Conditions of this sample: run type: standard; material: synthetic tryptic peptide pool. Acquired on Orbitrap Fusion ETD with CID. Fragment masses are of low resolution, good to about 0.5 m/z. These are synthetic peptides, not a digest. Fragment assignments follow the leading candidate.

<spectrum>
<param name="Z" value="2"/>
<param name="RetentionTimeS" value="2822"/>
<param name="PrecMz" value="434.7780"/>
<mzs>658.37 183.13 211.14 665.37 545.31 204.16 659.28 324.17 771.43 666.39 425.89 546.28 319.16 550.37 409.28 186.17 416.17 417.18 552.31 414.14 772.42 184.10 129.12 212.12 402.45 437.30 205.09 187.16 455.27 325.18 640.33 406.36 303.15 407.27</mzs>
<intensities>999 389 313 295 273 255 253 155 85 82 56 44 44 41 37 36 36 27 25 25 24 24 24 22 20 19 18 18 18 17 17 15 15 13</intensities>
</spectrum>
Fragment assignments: 658.37 is y6, 183.13 is a2, 211.14 is b2, 665.37 is b6, 545.31 is y5, 204.16 is y2, 659.28 is y6 13C, 324.17 is b3, 771.43 is y7, 666.39 is b6 13C, 425.89 is precursor-H2O++, 546.28 is y5 13C, 319.16 is y3, 550.37 is b5, 409.28 is a4, 186.17 is y2-H2O, 414.14 is y4-H2O, 772.42 is y7 13C, 129.12 is y1-H2O, 437.30 is b4, 640.33 is y6-H2O
Match: PIILIDGK
Reliability: 98%
Not ruled out: none in contention
Elemental formula: C41H73N9O11; Bond coverage: 6 of 7; Neutral mass: 867.541 Da; Cleavage: one end was not made by the enzyme; Order not shown by the fragments: G7-K8